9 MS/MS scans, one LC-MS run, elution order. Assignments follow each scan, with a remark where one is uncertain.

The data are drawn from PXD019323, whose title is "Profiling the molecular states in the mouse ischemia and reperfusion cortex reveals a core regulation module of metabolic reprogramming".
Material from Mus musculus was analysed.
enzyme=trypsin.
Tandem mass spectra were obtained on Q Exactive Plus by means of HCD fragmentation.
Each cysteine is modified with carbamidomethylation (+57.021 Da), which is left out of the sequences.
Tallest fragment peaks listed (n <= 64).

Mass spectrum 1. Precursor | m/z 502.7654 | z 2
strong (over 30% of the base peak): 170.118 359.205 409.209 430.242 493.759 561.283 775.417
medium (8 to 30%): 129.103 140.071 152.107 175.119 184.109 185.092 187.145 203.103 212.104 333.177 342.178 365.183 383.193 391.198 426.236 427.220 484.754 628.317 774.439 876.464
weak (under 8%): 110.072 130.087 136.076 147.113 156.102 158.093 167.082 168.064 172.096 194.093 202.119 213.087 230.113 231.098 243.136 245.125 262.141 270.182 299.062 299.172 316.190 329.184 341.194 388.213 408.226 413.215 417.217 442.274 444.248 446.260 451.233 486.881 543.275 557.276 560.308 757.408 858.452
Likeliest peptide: TEK[+86.0368]NIADK
ID confidence: 40%
Matched peaks: 129.103 (y1-H2O) | 130.087 (y1-NH3) | 147.113 (y1) | 203.103 (a2) | 213.087 (b2-H2O) | 231.098 (b2) | 262.141 (y2) | 333.177 (y3) | 427.220 (b3-H2O) | 446.260 (y4) | 493.759 (precursor-H2O^2+) | 543.275 (y5-NH3) | 560.308 (y5) | 757.408 (y6-NH3) | 774.439 (y6)

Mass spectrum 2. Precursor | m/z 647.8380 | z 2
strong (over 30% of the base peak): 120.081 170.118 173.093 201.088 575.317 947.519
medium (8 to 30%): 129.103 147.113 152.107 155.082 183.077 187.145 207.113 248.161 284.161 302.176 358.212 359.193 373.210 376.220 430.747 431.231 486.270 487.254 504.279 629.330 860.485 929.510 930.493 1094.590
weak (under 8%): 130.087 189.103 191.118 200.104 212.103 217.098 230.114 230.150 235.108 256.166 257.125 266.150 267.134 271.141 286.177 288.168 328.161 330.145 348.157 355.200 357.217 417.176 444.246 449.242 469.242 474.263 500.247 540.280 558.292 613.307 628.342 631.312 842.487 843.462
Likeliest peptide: EAFSK[+86.0368]AAQQTK
ID confidence: 90%
PTMs: hydroxyisobutyrylation on K5; Elemental formula: C56H91N15O20; Error: +3.8 ppm; Share of listed intensity explained: 80%; Bonds covered: 8 of 10; Order taken from the database: E1-A2, K5-A6
Matched peaks: 120.081 (immonium F) | 129.103 (y1-H2O) | 130.087 (y1-NH3) | 147.113 (y1) | 173.093 (a2) | 183.077 (b2-H2O) | 200.104 (int. AQ) | 201.088 (b2) | 207.113 (int. FS-CO) | 212.103 (int. QT-H2O) | 217.098 (int. FS-H2O) | 230.114 (int. QT) | 230.150 (y2-H2O) | 235.108 (int. FS) | 248.161 (y2) | 257.125 (int. QQ) | 271.141 (int. AAQ) | 286.177 (int. K[+86.0368]A) | 328.161 (int. AQQ) | 330.145 (b3-H2O) | 348.157 (b3) | 355.200 (int. SK[+86.0368]A-H2O) | 357.217 (int. K[+86.0368]AA) | 358.212 (y3-H2O) | 359.193 (y3-NH3) | 373.210 (int. SK[+86.0368]A) | 376.220 (y3) | 417.176 (b4-H2O) | 430.747 (y7^2+) | 431.231 (int. FSK[+86.0368]-H2O) | 444.246 (int. SK[+86.0368]AA) | 449.242 (int. FSK[+86.0368]) | 474.263 (y8^2+) | 486.270 (y4-H2O) | 487.254 (y4-NH3) | 504.279 (y4) | 558.292 (y5-NH3) | 575.317 (y5) | 628.342 (y6-H2O) | 629.330 (y6-NH3) | 631.312 (b5-H2O) | 843.462 (y7-NH3) | 860.485 (y7) | 929.510 (y8-H2O) | 930.493 (y8-NH3) | 947.519 (y8) | 1094.590 (y9)

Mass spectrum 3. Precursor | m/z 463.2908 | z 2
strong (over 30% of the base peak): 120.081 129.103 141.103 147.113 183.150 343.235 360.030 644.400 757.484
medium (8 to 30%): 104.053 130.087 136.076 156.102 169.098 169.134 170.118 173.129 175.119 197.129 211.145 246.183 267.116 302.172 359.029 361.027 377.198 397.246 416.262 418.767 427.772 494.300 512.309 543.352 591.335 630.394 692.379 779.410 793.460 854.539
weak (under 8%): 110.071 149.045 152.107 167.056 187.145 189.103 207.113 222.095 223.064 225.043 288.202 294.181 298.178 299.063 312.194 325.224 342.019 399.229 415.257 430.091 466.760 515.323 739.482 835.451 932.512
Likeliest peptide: APLTK[+72.0211]PVK
ID confidence: 90%
PTMs: lactylation on K5; Elemental formula: C43H76N10O12; Error: +2.8 ppm; Share of listed intensity explained: 47%; Bonds covered: 7 of 7; Order taken from the database: none
Matched peaks: 129.103 (y1-H2O) | 130.087 (y1-NH3) | 141.103 (a2) | 147.113 (y1) | 169.098 (b2) | 246.183 (y2) | 294.181 (int. PLT-H2O) | 312.194 (int. PLT) | 325.224 (y3-H2O) | 343.235 (y3) | 397.246 (int. K[+72.0211]PV) | 415.257 (int. LTK[+72.0211]) | 418.767 (y7-H2O^2+) | 427.772 (y7^2+) | 512.309 (int. PLTK[+72.0211]) | 543.352 (y4) | 644.400 (y5) | 757.484 (y6) | 854.539 (y7)

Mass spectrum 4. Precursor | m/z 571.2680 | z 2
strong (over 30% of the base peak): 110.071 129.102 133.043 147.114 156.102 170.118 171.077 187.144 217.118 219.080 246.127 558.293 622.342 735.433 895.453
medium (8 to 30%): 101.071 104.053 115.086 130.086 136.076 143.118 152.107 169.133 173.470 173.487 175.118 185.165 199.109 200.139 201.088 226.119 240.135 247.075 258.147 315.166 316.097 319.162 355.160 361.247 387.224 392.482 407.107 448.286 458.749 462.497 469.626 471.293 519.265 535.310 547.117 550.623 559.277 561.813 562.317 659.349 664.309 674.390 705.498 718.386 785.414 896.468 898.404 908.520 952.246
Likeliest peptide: DMCLSSSK[+86.0368]K
ID confidence: 90%
PTMs: hydroxyisobutyrylation on K8; Elemental formula: C45H80N12O18S2; Error: +5.2 ppm; Share of listed intensity explained: 32%; Bonds covered: 6 of 8; Order taken from the database: D1-M2
Matched peaks: 104.053 (immonium M) | 129.102 (y1-H2O) | 130.086 (y1-NH3) | 133.043 (immonium C(cam)) | 147.114 (y1) | 219.080 (a2) | 247.075 (b2) | 361.247 (y2) | 407.107 (b3) | 535.310 (y4) | 622.342 (y5) | 735.433 (y6) | 895.453 (y7)

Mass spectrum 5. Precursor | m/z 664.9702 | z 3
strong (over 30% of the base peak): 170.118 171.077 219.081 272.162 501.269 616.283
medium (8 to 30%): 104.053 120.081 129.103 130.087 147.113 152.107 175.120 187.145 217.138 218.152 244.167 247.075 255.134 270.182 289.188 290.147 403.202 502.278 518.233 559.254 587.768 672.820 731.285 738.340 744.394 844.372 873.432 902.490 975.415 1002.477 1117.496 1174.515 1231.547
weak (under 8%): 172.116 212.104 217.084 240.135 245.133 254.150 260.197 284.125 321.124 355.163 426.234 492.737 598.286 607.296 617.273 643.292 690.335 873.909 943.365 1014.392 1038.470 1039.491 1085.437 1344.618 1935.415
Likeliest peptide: DMGK[+86.0368]MLGGDEEKDPDAAK
ID confidence: 90%
PTMs: hydroxyisobutyrylation on K4; Elemental formula: C81H133N21O33S2; Error: +3.6 ppm; Share of listed intensity explained: 55%; Bonds covered: 13 of 17; Order taken from the database: D1-M2, G3-K4, K12-D13, P14-D15
Matched peaks: 104.053 (immonium M) | 129.103 (y1-H2O) | 130.087 (y1-NH3) | 147.113 (y1) | 217.138 (int. ML-CO) | 218.152 (y2) | 219.081 (a2) | 245.133 (int. ML) | 247.075 (b2) | 272.162 (y3-NH3) | 284.125 (int. PDA) | 289.188 (y3) | 355.163 (int. PDAA) | 403.202 (int. MGK[+86.0368]) | 492.737 (y9-H2O^2+) | 501.269 (y5) | 518.233 (b4) | 559.254 (y10^2+) | 587.768 (y11^2+) | 598.286 (y6-H2O) | 672.820 (y13^2+) | 738.340 (y14^2+) | 744.394 (y7) | 873.432 (y8) | 873.909 (y16^2+) | 1002.477 (y9) | 1117.496 (y10) | 1174.515 (y11) | 1231.547 (y12) | 1344.618 (y13)

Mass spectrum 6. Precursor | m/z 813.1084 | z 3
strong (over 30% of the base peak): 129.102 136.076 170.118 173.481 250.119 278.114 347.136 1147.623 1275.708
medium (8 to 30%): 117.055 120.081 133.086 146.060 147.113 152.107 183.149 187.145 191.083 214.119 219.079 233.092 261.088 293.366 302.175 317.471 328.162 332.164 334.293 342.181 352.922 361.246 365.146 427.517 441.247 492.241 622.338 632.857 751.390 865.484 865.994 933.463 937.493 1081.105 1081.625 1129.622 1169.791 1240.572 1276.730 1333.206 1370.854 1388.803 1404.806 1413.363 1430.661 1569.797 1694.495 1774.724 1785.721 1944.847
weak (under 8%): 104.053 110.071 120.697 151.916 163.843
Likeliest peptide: NYSMIVNNLLKPISVESSSK[+86.0368]K
ID confidence: 90%
PTMs: hydroxyisobutyrylation on K20; Elemental formula: C107H181N27O35S; Error: +4.1 ppm; Share of listed intensity explained: 53%; Bonds covered: 11 of 20; Order taken from the database: N1-Y2, M4-V6, N7-L9, P12-I13, S14-V15
Matched peaks: 104.053 (immonium M) | 129.102 (y1-H2O) | 136.076 (immonium Y) | 147.113 (y1) | 214.119 (int. VN) | 219.079 (int. SM) | 250.119 (a2) | 261.088 (b2-NH3) | 278.114 (b2) | 328.162 (int. VNN) | 332.164 (int. SMI) | 342.181 (int. NNL) | 347.136 (b3-H2O) | 361.246 (y2) | 365.146 (b3) | 441.247 (int. IVNN) | 622.338 (y5) | 751.390 (y6) | 865.484 (y15^2+) | 937.493 (y8) | 1129.622 (y10-H2O) | 1147.623 (y10) | 1275.708 (y11) | 1388.803 (y12)

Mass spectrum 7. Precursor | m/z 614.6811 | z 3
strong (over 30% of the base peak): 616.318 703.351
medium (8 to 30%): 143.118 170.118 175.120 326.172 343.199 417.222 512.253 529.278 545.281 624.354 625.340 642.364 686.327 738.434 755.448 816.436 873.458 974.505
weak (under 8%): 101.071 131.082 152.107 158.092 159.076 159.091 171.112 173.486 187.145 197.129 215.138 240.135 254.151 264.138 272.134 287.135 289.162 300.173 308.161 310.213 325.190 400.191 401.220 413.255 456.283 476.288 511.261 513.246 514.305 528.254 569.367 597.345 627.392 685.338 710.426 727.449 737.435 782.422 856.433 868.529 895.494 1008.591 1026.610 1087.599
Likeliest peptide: QK[+86.0368]WLLLTGISAQQNR
ID confidence: 90%
PTMs: hydroxyisobutyrylation on K2; Elemental formula: C82H136N24O24; Error: +3.0 ppm; Share of listed intensity explained: 89%; Bonds covered: 13 of 14; Order taken from the database: Q1-K2
Matched peaks: 101.071 (a1) | 131.082 (int. TG-CO) | 143.118 (int. GI-CO) | 158.092 (y1-NH3) | 159.076 (int. TG) | 159.091 (immonium W) | 171.112 (int. GI) | 175.120 (y1) | 187.145 (int. LT-CO) | 197.129 (int. LT-H2O) | 215.138 (int. LT) | 272.134 (y2-NH3) | 287.135 (int. SAQ) | 289.162 (y2) | 300.173 (int. WL) | 325.190 (b2-H2O) | 326.172 (b2-NH3) | 343.199 (b2) | 400.191 (y3-NH3) | 401.220 (int. K[+86.0368]W) | 413.255 (int. WLL) | 417.222 (y3) | 476.288 (b7-H2O^2+) | 512.253 (b3-NH3) | 514.305 (int. K[+86.0368]WL) | 528.254 (y4-NH3) | 529.278 (b3) | 545.281 (y4) | 616.318 (y5) | 624.354 (b4-H2O) | 625.340 (b4-NH3) | 627.392 (int. K[+86.0368]WLL) | 642.364 (b4) | 685.338 (y6-H2O) | 686.327 (y6-NH3) | 703.351 (y6) | 727.449 (a5) | 737.435 (b5-H2O) | 755.448 (b5) | 816.436 (y7) | 856.433 (y8-NH3) | 868.529 (b6) | 873.458 (y8) | 974.505 (y9) | 1008.591 (b8-H2O) | 1026.610 (b8) | 1087.599 (y10)

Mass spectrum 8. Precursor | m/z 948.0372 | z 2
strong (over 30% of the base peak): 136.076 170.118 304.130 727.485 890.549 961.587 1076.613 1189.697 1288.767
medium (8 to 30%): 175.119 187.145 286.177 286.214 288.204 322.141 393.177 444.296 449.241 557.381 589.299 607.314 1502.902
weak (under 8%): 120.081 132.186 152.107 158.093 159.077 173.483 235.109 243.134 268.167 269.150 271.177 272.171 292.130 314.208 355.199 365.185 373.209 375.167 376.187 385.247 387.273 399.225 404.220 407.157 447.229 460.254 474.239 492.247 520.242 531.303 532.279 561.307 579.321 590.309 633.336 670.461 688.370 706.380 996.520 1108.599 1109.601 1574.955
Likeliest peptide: GTYAK[+86.0368]VLDAYGLLGVLR
ID confidence: 90%
PTMs: hydroxyisobutyrylation on K5; Elemental formula: C88H143N21O25; Error: +1.8 ppm; Share of listed intensity explained: 77%; Bonds covered: 15 of 16; Order taken from the database: G1-T2
Matched peaks: 136.076 (immonium Y) | 158.093 (y1-NH3) | 159.077 (b2) | 175.119 (y1) | 235.109 (int. YA) | 271.177 (y2-NH3) | 286.177 (int. AK[+86.0368]) | 286.214 (int. K[+86.0368]V-CO) | 288.204 (y2) | 292.130 (int. AYG) | 304.130 (b3-H2O) | 314.208 (int. K[+86.0368]V) | 322.141 (b3) | 365.185 (a4) | 375.167 (b4-H2O) | 385.247 (int. AK[+86.0368]V) | 387.273 (y3) | 393.177 (b4) | 399.225 (int. VLDA) | 407.157 (int. DAYG) | 444.296 (y4) | 449.241 (int. YAK[+86.0368]) | 557.381 (y5) | 589.299 (b5-H2O) | 607.314 (b5) | 670.461 (y6) | 688.370 (b6-H2O) | 706.380 (b6) | 727.485 (y7) | 890.549 (y8) | 961.587 (y9) | 1076.613 (y10) | 1189.697 (y11) | 1288.767 (y12) | 1502.902 (y13)

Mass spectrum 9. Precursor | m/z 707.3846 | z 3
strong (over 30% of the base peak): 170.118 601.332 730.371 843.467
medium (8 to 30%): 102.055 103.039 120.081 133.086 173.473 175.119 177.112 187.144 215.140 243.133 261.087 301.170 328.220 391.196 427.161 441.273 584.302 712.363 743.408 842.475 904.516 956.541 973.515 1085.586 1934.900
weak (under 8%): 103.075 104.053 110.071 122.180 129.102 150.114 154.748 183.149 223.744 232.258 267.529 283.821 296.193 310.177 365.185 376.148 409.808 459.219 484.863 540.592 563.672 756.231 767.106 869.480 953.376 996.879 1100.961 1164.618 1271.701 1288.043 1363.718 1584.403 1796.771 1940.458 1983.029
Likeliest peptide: LTVQTK[+86.0368]FMELLEPLSER
ID confidence: 90%
PTMs: hydroxyisobutyrylation on K6; Elemental formula: C95H158N22O30S; Error: +4.0 ppm; Share of listed intensity explained: 51%; Bonds covered: 9 of 16; Order taken from the database: L1-T2, V3-F7, P13-L14, S15-E16
Matched peaks: 102.055 (immonium E) | 104.053 (immonium M) | 120.081 (immonium F) | 175.119 (y1) | 187.144 (a2) | 215.140 (b2) | 243.133 (int. EL) | 296.193 (b3-H2O) | 301.170 (y5^2+) | 391.196 (y3) | 584.302 (y5-NH3) | 601.332 (y5) | 712.363 (y6-H2O) | 730.371 (y6) | 843.467 (y7) | 904.516 (b7) | 956.541 (y8) | 973.515 (b16^2+) | 1085.586 (y9) | 1164.618 (b9)